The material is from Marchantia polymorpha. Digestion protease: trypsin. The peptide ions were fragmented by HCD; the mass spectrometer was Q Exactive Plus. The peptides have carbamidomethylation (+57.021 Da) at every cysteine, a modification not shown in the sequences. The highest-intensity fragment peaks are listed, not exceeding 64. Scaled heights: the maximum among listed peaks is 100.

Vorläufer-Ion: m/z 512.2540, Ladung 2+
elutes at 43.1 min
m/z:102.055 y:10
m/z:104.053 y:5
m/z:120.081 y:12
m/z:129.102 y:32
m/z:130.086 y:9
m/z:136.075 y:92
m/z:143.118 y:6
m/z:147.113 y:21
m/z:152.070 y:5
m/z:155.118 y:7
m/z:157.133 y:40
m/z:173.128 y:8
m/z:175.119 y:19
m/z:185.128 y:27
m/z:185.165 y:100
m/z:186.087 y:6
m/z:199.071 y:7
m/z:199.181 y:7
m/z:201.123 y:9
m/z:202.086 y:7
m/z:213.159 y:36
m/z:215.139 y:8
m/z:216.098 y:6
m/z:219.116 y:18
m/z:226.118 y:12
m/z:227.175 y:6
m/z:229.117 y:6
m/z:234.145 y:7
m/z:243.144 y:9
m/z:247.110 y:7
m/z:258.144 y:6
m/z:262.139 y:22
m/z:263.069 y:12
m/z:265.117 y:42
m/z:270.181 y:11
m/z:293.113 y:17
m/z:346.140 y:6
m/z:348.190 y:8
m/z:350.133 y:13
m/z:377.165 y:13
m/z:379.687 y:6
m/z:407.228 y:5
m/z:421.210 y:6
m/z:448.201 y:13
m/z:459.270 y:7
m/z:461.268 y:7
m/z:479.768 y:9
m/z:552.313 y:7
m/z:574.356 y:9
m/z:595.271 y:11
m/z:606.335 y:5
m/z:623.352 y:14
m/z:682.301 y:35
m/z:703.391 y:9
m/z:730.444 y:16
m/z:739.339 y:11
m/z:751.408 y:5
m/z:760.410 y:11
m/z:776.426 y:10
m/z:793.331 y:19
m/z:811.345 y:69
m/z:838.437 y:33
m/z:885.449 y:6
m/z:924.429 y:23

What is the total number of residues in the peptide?
The peptide is 9 residues long.

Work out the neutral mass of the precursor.
Mass (neutral) 1022.493 Da, computed as (m/z − 1.00728) × 2.

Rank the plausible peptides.
VLESFADDK
Probability correct: 99%

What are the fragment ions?
102.06  immonium E
120.08  immonium F
129.10  y1-H2O
130.09  y1-NH3
147.11  y1
185.17  a2
213.16  b2
262.14  y2
377.17  y3
448.20  y4
595.27  y5
682.30  y6
793.33  y7-H2O
811.35  y7
924.43  y8

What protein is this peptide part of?
Exocyst complex component (Mp_1g07700, A0AAF6AMN4), residues 693 to 701; it is shared, with other genes numbering 1.

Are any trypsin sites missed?
There are none.

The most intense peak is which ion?
Ion: a2. m/z: 185.165. Corresponds to the first 2 residues (VL), charge 1+, minus CO.